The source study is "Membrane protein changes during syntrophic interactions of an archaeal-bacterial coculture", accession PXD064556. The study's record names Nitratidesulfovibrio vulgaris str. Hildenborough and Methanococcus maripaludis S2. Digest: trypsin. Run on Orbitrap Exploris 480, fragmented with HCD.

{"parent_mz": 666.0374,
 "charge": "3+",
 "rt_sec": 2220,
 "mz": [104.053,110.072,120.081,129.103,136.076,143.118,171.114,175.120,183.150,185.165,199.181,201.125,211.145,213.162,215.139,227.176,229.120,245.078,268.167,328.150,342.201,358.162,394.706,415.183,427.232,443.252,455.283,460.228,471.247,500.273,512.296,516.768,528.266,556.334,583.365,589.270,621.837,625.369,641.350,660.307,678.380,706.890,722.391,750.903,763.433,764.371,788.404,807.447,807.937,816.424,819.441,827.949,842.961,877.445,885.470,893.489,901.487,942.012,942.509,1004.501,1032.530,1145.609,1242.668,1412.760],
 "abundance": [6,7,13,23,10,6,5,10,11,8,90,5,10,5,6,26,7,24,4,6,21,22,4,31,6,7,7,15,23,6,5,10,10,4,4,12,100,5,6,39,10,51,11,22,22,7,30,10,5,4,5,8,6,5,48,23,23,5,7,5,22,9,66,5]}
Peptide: LIDEIGLPIMLKAEGGGGGR
How sure: very strong
PTMs: none | Mass error: +4.0 ppm | Bonds covered: 15 of 19 | Source protein: Pyruvate carboxylase (DVU_1834, Q72B06) | Protein positions: 149-168 | Species: Nitratidesulfovibrio vulgaris | Precursor neutral mass: 1995.090 Da
Fragment annotation: 104.053 M immonium; 143.118 internal-IG-CO; 171.114 internal-IG; 175.120 y1; 183.150 internal-LP-CO; 199.181 a2; 201.125 internal-ID-CO; 211.145 internal-LP; 227.176 b2; 229.120 internal-ID; 245.078 internal-DE; 268.167 internal-GLP; 342.201 b3; 358.162 internal-IDE; 394.706 y9^2+; 415.183 internal-DEIG; 443.252 a4; 460.228 y6; 471.247 b4; 516.768 y11^2+; 583.365 internal-PIMLK; 589.270 y7; 621.837 y13^2+; 641.350 b6; 660.307 y8; 678.380 y14^2+; 706.890 y15^2+; 763.433 y16^2+; 788.404 y9; 819.441 y17-NH3^2+; 827.949 y17^2+; 885.470 y18^2+; 901.487 y10; 942.012 y19^2+; 942.509 y19^2+ iso1; 1032.530 y11; 1145.609 y12; 1242.668 y13; 1412.760 y15